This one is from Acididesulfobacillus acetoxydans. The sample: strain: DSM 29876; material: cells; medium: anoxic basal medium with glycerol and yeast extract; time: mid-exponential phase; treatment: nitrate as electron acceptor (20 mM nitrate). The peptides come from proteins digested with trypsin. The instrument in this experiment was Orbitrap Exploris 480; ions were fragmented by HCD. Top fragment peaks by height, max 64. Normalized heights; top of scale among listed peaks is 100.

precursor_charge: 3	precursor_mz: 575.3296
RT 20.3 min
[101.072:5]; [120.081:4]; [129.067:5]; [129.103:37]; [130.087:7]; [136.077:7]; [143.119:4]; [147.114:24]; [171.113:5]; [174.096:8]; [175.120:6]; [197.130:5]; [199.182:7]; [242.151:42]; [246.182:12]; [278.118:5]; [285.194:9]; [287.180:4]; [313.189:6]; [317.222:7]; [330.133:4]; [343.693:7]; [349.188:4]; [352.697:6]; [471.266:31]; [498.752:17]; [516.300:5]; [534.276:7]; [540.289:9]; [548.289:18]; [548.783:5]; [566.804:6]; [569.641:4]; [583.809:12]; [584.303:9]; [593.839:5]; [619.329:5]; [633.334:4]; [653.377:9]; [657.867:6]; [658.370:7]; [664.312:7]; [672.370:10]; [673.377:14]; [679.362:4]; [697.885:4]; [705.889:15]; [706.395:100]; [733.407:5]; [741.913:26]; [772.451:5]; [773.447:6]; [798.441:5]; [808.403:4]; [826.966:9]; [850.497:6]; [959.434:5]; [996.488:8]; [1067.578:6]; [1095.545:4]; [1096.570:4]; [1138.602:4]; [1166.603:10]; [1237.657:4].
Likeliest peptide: AGLAPQMRPDTVAVAVK
Confidence: 0.99
Modified residues: none
Formula: C75H130N22O22S
Monoisotopic mass: 1722.9451 Da
Precursor mass error: +12.7 ppm
Intensity explained: 50%
Bond coverage: 10 of 16
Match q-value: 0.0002
Protein's organism: Acididesulfobacillus acetoxydans
Order not fixed by the main ion series: M7-V12, A13-V14
Ions assigned: y1 (147.11); y2 (246.18); y3 (317.22); y11++ (593.84); y12++ (657.87); y13++ (706.40); y14++ (741.91); y16++ (826.97); b2 (129.07); b3 (242.15); b4 (313.19); b12++ (619.33); y1-H2O (129.10); y1-NH3 (130.09); y13-NH3++ (697.89); y14-NH3++ (733.41); a2 (101.07); a4 (285.19); int GL-CO (143.12); int GL (171.11); y12++ isotope (658.37)